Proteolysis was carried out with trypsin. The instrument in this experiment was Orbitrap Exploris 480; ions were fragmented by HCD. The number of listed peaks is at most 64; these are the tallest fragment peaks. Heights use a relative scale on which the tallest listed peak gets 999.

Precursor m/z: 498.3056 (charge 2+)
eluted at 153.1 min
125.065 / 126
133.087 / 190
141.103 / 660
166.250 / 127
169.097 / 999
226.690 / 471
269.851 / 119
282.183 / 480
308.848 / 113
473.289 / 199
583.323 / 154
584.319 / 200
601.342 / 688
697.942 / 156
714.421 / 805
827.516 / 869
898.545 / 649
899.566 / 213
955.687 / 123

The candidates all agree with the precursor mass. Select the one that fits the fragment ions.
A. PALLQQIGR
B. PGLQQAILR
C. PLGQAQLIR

Answer: A

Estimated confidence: very strong
Peak assignments: 473.289 (y4), 601.342 (y5), 714.421 (y6), 827.516 (y7), 898.545 (y8), 169.097 (b2), 282.183 (b3), 584.319 (y5-NH3), 141.103 (a2)